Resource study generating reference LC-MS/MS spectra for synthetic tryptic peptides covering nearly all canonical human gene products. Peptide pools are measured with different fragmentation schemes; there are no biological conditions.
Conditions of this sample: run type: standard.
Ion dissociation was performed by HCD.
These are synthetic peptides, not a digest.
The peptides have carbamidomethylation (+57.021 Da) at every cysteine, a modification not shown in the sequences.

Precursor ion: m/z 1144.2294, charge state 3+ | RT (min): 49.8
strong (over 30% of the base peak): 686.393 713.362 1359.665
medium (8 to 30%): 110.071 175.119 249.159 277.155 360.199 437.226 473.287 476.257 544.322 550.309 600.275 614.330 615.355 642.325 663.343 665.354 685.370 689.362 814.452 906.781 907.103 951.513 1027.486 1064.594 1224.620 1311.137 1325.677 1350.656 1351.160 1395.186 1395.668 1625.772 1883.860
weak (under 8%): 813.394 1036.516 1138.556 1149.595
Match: YLLDHAPPEILDAVEENGETCLHQAAALGQR (99%)
PTMs: only the fixed ones
Precursor error: +1.2 ppm
Backbone bonds with an ion: 20 of 30
Residues the ladder does not order: Y1-L2, L3-H5, P8-E9, L11-D12, A13-V14, N17-E19, G29-Q30
Fragment ions:
| m/z | ion |
|---|---|
| 1359.665 | y25(2+) |
| 713.362 | b6 |
| 686.393 | y7 |
| 642.325 | b5 |
| 1351.160 | y25-NH3(2+) |
| 814.452 | y8 |
| 685.370 | a6 |
| 951.513 | y9 |
| 614.330 | a5 |
| 615.355 | y6 |
| 360.199 | y3 |
| 665.354 | int PPEILD |
| 544.322 | y5 |
| 175.119 | y1 |
| 1325.677 | y12 |
| 110.071 | Imm-H |
| 689.362 | b12(2+) |
| 473.287 | y4 |
| 1224.620 | y11 |
| 1027.486 | y19(2+) |
| 476.257 | y9(2+) |
| 1625.772 | y15 |
| 1311.137 | y24(2+) |
| 1064.594 | y10 |
| 1883.860 | y17 |
| 277.155 | b2 |
| 1350.656 | y25-H2O(2+) |
| 249.159 | a2 |
| 1395.186 | y26(2+) |
| 663.343 | y12(2+) |
| 1036.516 | b9 |
| 1149.595 | b10 |
| 1138.556 | prec-NH3(3+) |
| 813.394 | y15(2+) |